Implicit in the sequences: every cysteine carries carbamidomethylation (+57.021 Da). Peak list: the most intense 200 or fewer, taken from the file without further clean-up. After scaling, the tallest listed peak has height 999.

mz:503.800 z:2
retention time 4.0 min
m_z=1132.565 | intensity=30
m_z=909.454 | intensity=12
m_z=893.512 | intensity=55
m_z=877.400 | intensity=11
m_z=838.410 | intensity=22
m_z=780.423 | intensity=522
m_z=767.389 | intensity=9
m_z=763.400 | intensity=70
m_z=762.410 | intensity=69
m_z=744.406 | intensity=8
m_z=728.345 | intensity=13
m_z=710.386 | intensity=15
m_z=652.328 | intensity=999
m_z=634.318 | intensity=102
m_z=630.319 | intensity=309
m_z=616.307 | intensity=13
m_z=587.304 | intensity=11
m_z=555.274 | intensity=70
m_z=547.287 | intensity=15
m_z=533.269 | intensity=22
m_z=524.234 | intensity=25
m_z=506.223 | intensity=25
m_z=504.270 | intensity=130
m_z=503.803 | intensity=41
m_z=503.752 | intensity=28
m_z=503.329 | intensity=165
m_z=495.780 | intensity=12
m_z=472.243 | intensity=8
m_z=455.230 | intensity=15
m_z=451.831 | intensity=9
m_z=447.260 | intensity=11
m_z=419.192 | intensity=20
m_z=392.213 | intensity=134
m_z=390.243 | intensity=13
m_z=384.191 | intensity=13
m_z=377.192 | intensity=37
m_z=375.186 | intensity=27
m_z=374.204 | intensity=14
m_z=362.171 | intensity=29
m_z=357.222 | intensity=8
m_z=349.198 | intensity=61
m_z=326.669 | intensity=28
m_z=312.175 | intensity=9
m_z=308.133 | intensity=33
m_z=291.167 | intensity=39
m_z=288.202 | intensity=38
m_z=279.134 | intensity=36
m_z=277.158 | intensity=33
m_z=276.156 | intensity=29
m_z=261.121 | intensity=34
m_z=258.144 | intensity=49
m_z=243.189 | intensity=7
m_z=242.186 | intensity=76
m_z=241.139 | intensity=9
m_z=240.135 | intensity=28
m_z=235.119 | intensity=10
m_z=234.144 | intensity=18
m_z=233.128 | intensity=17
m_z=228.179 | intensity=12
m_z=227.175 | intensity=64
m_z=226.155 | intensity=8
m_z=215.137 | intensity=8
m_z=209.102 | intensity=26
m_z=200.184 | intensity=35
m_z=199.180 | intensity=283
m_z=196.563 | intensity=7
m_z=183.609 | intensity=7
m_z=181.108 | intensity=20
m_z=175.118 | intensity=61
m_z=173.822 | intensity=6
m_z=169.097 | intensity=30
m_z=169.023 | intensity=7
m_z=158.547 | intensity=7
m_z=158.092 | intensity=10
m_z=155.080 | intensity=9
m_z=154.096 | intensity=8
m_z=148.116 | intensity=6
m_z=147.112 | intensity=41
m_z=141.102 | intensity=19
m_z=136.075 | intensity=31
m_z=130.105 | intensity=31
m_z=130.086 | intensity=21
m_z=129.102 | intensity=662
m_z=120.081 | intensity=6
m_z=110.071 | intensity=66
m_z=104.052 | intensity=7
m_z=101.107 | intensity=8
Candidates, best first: {"LLKPYTGSK": "firm, 99%"}
Modifications: none | Calculated mass: 1005.5859 Da | Explained intensity: 69% | Order not fixed by the main ion series: none
Matched peaks: 101.107: imm K, 129.102: y1-H2O, 130.086: y1-NH3, 130.105: y1-H2O isotope, 136.075: imm Y, 147.112: y1, 148.116: y1 isotope, 199.180: a2, 200.184: a2 isotope, 226.155: int. KP, 227.175: b2, 228.179: b2 isotope, 233.128: int. PY-CO, 234.144: y2, 242.186: int. LK, 243.189: int. LK isotope, 261.121: int. PY, 291.167: y3, 326.669: y6 2+, 362.171: int. PYT, 374.204: y4-H2O, 375.186: y4-NH3, 392.213: y4, 419.192: int. PYTG, 447.260: y8 2+, 503.803: p 2+, 506.223: int. PYTGS, 555.274: y5, 634.318: y6-H2O, 652.328: y6, 762.410: y7-H2O, 763.400: y7-NH3, 780.423: y7, 893.512: y8

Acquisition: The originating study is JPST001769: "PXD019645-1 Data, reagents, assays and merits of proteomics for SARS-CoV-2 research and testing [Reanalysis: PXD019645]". The data also served to build spectral libraries for DIA and PRM assays of SARS-CoV-2 proteins. Digested with trypsin. The data come from Orbitrap Fusion Lumos.